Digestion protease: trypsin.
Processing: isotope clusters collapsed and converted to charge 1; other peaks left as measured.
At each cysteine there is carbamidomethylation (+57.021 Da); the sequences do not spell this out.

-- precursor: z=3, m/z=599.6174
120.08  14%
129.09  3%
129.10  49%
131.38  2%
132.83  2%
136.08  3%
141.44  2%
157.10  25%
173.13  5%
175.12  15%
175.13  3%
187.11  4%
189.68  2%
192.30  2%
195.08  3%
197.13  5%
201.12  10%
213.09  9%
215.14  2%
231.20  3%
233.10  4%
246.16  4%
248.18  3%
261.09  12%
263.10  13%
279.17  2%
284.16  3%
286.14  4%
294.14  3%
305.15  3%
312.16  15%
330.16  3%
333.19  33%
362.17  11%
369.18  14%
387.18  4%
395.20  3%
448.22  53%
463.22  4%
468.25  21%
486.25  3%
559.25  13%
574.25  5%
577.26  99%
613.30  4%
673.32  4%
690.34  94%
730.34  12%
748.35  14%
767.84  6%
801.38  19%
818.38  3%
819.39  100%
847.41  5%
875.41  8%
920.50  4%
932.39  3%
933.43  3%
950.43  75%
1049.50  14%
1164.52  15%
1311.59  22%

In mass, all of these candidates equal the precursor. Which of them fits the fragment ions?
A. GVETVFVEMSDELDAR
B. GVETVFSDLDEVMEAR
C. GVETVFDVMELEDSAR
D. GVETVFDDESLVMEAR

GVETVFDVMELEDSAR, choice C.

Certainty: confident, 99%
Assignments: 819.39 y7, 577.26 y5, 690.34 y6, 950.43 y8, 448.22 y4, 129.10 a2, 333.19 y3, 157.10 b2, 1311.59 y11, 468.25 b5-H2O, 801.38 y7-H2O, 312.16 internal VET-H2O, 1164.52 y10, 175.12 y1, 748.35 b7, 120.08 Imm-F, 369.18 b4-H2O, 1049.50 y9, 559.25 y5-H2O, 263.10 internal FD, 261.09 internal ME, 730.34 b7-H2O, 362.17 internal VFD, 201.12 internal TV, 173.13 internal TV-CO, 847.41 b8, 574.25 y10-NH3(2+), 286.14 b3, 673.32 y6-NH3, 233.10 internal ME-CO, 387.18 b4, 246.16 y2, 486.25 b5, 330.16 internal VET